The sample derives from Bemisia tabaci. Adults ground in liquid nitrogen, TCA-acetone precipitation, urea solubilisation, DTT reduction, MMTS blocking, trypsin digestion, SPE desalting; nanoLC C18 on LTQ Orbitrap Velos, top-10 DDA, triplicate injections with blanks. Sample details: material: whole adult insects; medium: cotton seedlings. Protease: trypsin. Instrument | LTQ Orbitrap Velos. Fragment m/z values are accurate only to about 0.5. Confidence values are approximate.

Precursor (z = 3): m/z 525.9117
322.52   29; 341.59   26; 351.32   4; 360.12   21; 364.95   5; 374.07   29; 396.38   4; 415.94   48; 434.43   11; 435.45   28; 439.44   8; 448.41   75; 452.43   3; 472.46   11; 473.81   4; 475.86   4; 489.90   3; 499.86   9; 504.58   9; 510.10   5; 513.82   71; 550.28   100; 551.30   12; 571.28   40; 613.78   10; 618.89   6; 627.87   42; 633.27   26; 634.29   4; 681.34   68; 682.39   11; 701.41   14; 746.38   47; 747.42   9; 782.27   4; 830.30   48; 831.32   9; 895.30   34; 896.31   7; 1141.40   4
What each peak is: {"550.28": "y4", "448.41": "b7++", "513.82": "b8++", "681.34": "y5", "830.30": "y6", "415.94": "y6++", "746.38": "b6", "627.87": "b10++", "571.28": "b9++", "895.30": "b7", "374.07": "b6++", "435.45": "y3", "633.27": "b5", "701.41": "b11++", "551.30": "y4 13C", "472.46": "y7++", "682.39": "y5 13C", "747.42": "b6 13C", "831.32": "y6 13C", "439.44": "b7-H2O++", "896.31": "b7 13C", "618.89": "b10-H2O++", "634.29": "b5 13C", "1141.40": "b9"}
Proposed sequence: ARFEELC[Methylthio]MDLFR
Probability correct: 90%
Error: +5.6 ppm | From protein: Heat shock protein 70 (BEMITA_LOCUS5933, A0A9P0A9T5) | Position in protein: 302-313 | Neutral mass: 1574.713 Da | Order not fixed by the main ion series: A1-E5